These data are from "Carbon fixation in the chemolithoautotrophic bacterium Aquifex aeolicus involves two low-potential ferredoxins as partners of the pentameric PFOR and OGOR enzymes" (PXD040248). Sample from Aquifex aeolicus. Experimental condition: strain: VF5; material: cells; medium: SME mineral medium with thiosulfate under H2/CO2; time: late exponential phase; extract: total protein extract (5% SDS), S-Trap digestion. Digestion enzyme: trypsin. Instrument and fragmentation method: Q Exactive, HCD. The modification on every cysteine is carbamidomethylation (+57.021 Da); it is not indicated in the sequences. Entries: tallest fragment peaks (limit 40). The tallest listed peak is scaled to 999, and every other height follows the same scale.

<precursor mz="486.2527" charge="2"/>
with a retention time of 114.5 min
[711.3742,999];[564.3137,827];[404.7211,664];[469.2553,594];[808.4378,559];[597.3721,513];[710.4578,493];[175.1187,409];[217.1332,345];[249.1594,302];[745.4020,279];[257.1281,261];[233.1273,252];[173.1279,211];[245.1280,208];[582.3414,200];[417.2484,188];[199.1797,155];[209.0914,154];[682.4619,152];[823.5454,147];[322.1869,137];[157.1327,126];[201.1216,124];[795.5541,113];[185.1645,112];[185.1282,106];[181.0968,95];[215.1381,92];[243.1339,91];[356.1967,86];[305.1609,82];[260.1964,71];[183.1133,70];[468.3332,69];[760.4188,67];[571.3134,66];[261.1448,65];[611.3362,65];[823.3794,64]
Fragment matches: {"y1": 175.1187, "y3": 417.2484, "y4": 564.3137, "y5": 711.3742, "y5^2": 356.1967, "y6": 808.4378, "y6^2": 404.7211, "a2": 233.1273, "int(LE-CO)": 215.1381, "int(PF-CO)": 217.1332, "int(LE)": 243.1339, "int(PF)": 245.1280}
Top hit: YPFFLER (99%)
Modifications: none
Chemical formula: C49H66N10O11
Precursor error: -0.4 ppm
Protein match: ornithine decarboxylase (speC, O66940)
Protein positions: 322-328
Measured neutral mass: 970.491 Da
Stretches of unproven order: L5-E6